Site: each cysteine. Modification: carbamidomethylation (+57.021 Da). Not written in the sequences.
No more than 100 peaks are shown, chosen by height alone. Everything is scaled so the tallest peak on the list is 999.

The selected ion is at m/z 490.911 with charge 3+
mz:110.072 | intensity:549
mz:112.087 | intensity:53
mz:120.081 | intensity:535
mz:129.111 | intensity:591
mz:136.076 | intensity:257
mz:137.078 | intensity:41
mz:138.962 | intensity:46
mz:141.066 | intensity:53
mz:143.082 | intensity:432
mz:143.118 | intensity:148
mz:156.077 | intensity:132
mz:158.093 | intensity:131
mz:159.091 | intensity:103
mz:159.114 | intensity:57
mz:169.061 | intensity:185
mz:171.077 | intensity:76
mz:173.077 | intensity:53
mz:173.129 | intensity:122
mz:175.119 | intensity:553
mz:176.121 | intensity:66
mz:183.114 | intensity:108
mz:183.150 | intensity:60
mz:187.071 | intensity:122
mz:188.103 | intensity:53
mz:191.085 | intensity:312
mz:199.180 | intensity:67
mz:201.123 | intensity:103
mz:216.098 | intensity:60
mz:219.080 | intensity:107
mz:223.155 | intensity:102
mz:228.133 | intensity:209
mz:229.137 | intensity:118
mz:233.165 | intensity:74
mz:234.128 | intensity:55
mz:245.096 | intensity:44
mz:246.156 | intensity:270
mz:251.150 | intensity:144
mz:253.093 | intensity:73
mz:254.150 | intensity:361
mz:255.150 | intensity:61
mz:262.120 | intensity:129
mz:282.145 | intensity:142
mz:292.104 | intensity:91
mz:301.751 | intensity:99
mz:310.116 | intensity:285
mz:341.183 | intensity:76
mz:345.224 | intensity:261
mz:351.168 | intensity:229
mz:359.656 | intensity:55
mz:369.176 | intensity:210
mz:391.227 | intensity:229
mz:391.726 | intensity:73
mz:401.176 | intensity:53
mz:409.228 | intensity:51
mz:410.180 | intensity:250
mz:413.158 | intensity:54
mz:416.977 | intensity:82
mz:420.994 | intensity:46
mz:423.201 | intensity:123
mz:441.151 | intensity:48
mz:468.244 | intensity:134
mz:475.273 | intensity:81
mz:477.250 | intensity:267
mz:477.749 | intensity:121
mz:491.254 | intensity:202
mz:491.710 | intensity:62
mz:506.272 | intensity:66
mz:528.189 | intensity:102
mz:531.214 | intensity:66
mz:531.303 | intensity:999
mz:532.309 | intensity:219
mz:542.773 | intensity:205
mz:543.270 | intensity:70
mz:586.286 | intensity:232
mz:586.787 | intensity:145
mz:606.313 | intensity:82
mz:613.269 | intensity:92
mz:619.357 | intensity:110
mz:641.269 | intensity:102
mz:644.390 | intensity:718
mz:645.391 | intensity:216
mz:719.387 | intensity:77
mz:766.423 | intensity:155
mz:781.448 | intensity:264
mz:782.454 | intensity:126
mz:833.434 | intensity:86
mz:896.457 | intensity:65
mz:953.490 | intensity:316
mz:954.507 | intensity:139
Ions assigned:
y1 +R	175.119
y2 +A	246.156
y3 +V	345.224
y4 +W	531.303
y5 +L	644.390
y6 +H	781.448
y6²⁺	391.227
y8 +GD	953.490
y8²⁺	477.250
y9²⁺ +M	542.773
y10²⁺ +S	586.286
b2 +EG	187.071
y1-NH3	158.093
y8-H2O²⁺	468.244
b2-H2O	169.061
b3-H2O	282.145
b4-H2O	369.176
IS-CO internal	173.129
IS-H2O internal	183.114
SM-CO internal	191.085
IS internal	201.123
SM internal	219.080
HL-CO internal	223.155
HL internal	251.150
DH internal	253.093
GDH internal	310.116
GDHL internal	423.201
imm(H)	110.072
imm(R-NH3)	112.087
imm(W)	159.091
y1 M+1	176.121
y6²⁺ M+1	391.726
y8²⁺ M+1	477.749
y4 M+1	532.309
y9²⁺ M+1	543.270
y10²⁺ M+1	586.787
y5 M+1	645.391
y6 M+1	782.454
ID: EGISMGDHLWVAR, 0.99
Bond coverage: 10 of 12
From protein: Glutamine synthetase (GLUL, P15104)
Protein positions: 210-222
Protein's organism: Homo sapiens
Measured neutral mass: 1469.711 Da
Stretches of unproven order: E1-G2, G6-D7

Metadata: In terms of species, the sample is from Homo sapiens. Digestion was done with trypsin. Peptides were fragmented with HCD and the spectra were recorded on Q Exactive HF.